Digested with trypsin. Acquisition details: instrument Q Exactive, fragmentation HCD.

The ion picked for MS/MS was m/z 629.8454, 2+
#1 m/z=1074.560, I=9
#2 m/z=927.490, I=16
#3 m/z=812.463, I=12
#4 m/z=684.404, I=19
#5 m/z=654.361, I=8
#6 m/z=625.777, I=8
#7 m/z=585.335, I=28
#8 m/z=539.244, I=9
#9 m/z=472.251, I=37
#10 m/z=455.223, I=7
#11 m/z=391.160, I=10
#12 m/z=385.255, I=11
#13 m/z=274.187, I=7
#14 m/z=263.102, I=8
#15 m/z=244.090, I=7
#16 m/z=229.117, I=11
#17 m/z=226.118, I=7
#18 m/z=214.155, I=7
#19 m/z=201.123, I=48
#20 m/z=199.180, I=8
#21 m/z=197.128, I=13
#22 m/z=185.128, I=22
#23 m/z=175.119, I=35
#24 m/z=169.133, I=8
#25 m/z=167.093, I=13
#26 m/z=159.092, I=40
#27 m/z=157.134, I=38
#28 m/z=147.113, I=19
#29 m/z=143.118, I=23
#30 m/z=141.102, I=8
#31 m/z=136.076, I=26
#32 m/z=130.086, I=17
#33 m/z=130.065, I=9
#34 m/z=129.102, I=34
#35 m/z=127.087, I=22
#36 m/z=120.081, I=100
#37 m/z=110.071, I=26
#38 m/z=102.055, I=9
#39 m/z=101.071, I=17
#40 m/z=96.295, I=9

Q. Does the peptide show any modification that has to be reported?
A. The answer is no.

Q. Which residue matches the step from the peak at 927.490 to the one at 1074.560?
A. The spacing comes out at 147.070. That corresponds to phenylalanine (F), residue mass 147.068.

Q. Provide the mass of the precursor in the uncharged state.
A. (m/z − 1.00728) × 2 = 1257.676 Da.

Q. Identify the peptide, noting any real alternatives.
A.
#1 ALFDQVLPAER [99%]

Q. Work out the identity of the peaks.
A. 101.071: Imm-Q; 102.055: Imm-E; 120.081: Imm-F; 157.134: a2+; 175.119: y1+; 185.128: b2+; 263.102: internal FD; 391.160: internal FDQ; 455.223: y4-NH3+; 472.251: y4+; 585.335: y5+; 684.404: y6+; 812.463: y7+; 927.490: y8+; 1074.560: y9+

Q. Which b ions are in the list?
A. b2.

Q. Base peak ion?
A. Assignment for m/z 120.081: Imm-F, i.e. the immonium ion of phenylalanine.

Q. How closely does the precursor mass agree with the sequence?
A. Referenced to the computed m/z of 629.8431, the error is +3.6 ppm.